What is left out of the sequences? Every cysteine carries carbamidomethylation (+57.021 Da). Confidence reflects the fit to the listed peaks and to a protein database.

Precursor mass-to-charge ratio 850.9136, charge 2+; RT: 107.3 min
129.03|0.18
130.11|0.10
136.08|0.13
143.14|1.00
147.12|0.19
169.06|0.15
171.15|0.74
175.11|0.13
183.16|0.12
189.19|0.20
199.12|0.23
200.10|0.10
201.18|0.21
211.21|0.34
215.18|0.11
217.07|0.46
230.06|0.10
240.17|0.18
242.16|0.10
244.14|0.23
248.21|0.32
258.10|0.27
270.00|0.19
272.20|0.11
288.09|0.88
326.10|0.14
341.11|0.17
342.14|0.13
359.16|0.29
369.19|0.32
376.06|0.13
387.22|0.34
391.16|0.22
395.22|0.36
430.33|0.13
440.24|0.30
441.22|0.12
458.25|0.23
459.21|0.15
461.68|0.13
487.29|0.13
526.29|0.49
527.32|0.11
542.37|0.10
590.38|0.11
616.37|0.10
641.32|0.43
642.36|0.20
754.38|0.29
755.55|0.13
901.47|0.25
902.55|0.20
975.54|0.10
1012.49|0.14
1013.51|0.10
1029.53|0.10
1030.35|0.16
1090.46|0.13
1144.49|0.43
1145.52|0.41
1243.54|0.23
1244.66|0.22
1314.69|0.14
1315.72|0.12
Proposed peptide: AVSEAVDQFIDMFTK
Certainty: 99%
Could also be: n/a
PTMs: none
Calculated mass: 1699.8127 Da
Matched intensity: 57%
Precursor neutral mass: 1699.813 Da
Fragment assignments:
147.12 y_1
248.21 y_2
395.22 y_3
526.29 y_4
641.32 y_5
754.38 y_6
901.47 y_7
1029.53 y_8
1144.49 y_9
1243.54 y_10
1314.69 y_11
171.15 b_2
258.10 b_3
387.22 b_4
458.25 b_5
129.03 y_1-H2O
1012.49 y_8-NH3
240.17 b_3-H2O
369.19 b_4-H2O
440.24 b_5-H2O
143.14 a_2
359.16 a_4
430.33 a_5
441.22 b_5-H2O M+1
527.32 y_4 M+1
642.36 y_5 M+1
755.55 y_6 M+1
1013.51 y_8-NH3 M+1
1244.66 y_10 M+1
1315.72 y_11 M+1

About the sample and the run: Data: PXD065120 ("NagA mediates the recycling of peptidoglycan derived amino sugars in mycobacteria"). The sample is from Mycolicibacterium smegmatis. Conditions of this sample: material: whole cells; medium: Middlebrook 7H9; time: mid-exponential phase (OD600 0.8); genotype: nagA deletion mutant. Digest: trypsin. Spectrometer: Orbitrap Fusion. Fragments were measured at unit resolution, so match them within 0.5 m/z.